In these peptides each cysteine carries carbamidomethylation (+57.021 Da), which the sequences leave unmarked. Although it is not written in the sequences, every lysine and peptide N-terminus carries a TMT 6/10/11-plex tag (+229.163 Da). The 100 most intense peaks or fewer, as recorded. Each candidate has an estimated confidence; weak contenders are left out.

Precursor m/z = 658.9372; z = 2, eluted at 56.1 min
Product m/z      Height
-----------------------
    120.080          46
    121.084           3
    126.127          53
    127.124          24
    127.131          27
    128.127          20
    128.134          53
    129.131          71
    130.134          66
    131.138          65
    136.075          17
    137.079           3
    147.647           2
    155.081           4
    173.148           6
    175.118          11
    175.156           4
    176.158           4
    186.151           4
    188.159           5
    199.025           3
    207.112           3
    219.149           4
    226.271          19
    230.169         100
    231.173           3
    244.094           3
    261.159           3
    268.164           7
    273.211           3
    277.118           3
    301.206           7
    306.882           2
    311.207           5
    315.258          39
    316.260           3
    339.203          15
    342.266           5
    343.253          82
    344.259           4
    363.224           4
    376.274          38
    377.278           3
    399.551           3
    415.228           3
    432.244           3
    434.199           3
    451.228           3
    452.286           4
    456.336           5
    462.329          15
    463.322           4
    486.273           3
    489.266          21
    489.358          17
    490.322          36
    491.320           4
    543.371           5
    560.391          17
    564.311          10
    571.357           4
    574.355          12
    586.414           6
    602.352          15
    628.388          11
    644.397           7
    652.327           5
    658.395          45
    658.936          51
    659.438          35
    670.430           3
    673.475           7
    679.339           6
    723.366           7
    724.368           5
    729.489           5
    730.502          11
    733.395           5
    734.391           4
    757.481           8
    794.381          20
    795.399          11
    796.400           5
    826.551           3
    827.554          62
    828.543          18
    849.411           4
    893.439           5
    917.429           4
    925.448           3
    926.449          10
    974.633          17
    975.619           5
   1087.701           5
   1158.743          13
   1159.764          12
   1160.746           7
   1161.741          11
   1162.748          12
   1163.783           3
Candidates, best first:
  LFPGLAIK - high
Modified residues: only the fixed ones
Elemental formula: C59[13C]8H111N11[15N]2O13
Mass error: -2.6 ppm
Explained intensity: 69%
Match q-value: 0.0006
Order taken from the database: none
Labelled peaks: 120.080 = imm. F; 121.084 = imm. F isotope; 126.127 = tag reporter; 127.124 = tag reporter; 127.131 = tag reporter; 128.127 = tag reporter; 128.134 = tag reporter; 129.131 = tag reporter; 130.134 = tag reporter; 131.138 = tag reporter; 155.081 = int(PG); 230.169 = whole tag; 231.173 = whole tag isotope; 268.164 = int(PGL); 315.258 = a1; 316.260 = a1 isotope; 339.203 = int(PGLA); 343.253 = b1; 344.259 = b1 isotope; 376.274 = y1; 377.278 = y1 isotope; 452.286 = int(PGLAI); 462.329 = a2; 489.358 = y2; 490.322 = b2; 543.371 = y3-NH3; 560.391 = y3; 644.397 = b4; 658.936 = parent 2+; 659.438 = parent 2+ isotope; 673.475 = y4; 729.489 = a5; 730.502 = y5; 757.481 = b5; 827.554 = y6; 974.633 = y7

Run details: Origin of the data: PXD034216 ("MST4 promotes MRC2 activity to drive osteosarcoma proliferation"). The analysed material came from Homo sapiens. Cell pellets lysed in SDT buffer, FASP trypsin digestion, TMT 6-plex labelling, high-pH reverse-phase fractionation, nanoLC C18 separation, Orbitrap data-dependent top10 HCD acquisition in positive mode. The sample: strain: SaOS-2; material: osteosarcoma cells; tmt mix: MST4 overexpression and empty vector control, three replicates each. The proteins were cleaved with trypsin. Note that the data were acquired on Orbitrap Fusion with HCD fragmentation.